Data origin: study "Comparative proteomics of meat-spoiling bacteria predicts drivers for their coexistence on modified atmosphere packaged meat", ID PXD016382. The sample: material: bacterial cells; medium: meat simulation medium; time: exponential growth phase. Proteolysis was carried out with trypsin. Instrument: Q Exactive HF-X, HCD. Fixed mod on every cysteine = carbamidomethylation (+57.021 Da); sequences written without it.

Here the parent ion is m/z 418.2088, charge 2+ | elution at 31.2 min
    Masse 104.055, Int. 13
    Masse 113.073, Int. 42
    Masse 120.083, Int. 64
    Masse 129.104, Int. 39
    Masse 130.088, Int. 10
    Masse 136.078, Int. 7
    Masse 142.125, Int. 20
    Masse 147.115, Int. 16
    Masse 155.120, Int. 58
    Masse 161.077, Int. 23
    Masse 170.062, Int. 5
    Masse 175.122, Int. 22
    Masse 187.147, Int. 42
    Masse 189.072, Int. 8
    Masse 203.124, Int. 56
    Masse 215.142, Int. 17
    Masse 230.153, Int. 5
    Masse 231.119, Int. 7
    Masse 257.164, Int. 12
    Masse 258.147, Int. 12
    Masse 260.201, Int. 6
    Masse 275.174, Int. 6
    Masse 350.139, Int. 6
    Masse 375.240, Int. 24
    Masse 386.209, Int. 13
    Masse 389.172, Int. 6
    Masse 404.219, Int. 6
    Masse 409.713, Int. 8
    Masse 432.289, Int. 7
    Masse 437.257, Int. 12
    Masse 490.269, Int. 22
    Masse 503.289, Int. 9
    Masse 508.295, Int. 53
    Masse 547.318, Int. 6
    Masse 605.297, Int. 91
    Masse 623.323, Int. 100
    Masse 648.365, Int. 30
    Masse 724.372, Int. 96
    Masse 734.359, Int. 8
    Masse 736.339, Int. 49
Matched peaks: 175.122 [y1 +R]; 375.240 [y3 +LS]; 490.269 [y4 +D]; 605.297 [y5 +D]; 736.339 [y6 +M]; 231.119 [b2 +VM]; 203.124 [a2]; 104.055 [Imm-M]
Suggested sequence: VMDDLSR (near certain)
Modifications: none
Elemental formula: C33H58N10O13S
Matched intensity: 27%
Cleavages seen: 5 of 6
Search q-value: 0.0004
Protein's organism: Carnobacterium maltaromaticum
Neutral mass: 834.403 Da